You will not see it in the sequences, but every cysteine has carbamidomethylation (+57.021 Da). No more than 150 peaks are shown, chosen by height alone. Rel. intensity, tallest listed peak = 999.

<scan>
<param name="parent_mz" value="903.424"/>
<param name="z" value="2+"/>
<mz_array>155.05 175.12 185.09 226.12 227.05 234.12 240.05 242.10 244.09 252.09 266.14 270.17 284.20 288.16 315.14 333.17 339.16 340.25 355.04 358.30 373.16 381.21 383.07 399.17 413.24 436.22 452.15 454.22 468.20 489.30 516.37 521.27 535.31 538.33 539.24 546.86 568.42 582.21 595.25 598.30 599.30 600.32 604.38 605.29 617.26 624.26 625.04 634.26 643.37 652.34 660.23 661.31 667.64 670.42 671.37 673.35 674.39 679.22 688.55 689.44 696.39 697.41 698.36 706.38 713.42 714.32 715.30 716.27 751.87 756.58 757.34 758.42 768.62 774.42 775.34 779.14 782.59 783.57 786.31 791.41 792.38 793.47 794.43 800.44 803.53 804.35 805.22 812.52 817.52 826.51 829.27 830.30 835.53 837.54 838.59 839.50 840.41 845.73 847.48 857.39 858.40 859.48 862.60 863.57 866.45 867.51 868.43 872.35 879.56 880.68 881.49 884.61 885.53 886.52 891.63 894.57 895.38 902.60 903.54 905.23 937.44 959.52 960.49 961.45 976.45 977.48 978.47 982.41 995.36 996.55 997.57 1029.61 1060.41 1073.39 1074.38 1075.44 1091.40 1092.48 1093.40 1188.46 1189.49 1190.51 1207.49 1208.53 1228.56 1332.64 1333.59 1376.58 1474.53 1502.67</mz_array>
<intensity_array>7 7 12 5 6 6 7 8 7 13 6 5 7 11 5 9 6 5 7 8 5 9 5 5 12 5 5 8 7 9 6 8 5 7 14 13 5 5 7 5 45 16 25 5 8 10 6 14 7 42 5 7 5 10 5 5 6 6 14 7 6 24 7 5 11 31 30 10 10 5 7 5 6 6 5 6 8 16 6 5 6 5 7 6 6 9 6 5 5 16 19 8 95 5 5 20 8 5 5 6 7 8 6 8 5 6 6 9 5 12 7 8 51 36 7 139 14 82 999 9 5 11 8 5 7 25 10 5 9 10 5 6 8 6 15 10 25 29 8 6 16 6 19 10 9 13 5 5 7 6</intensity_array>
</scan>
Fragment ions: 155.05 [y1+ +K[Label:13C(6)15N(2)]], 242.10 [y2+ +S], 599.30 [y6+], 714.32 [y7+ +D], 829.27 [y8+ +D], 1091.40 [y10+ +FD], 333.17 [b2+ +R[Label:13C(6)15N(4)]R[Label:13C(6)15N(4)]], 600.32 [b5+ +PGL], 977.48 [b8+ +DFD], 1092.48 [b9+ +D], 1207.49 [b10+ +D], 826.51 [b15++], 339.16 [y3-NH3+], 1073.39 [y10-H2O+], 1188.46 [y11-H2O+], 315.14 [b2-H2O+], 959.52 [b8-H2O+], 1189.49 [b10-H2O+], 894.57 [parent-H2O++], 830.30 [y8+ iso1], 960.49 [b8-H2O+ iso1], 978.47 [b8+ iso1], 1093.40 [b9+ iso1], 1208.53 [b10+ iso1]
Peptide call: R[Label:13C(6)15N(4)]R[Label:13C(6)15N(4)]PGLDFDDDGEGNSK[Label:13C(6)15N(2)], 99%
Chemical formula: C54[13C]18H112N14[15N]10O29 | Share of listed intensity explained: 18% | Protein match: Aryl hydrocarbon receptor nuclear translocator (ARNT, P27540) | Location: 43-58 | Protein's organism: Homo sapiens | Residues the ladder does not order: P3-L5, F7-D8, G11-N14

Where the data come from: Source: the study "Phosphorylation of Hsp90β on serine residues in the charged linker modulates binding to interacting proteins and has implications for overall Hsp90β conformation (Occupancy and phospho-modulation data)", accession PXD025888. organism=Homo sapiens. Acquisition was done on Orbitrap Fusion. Fragment m/z values are accurate only to about 0.5.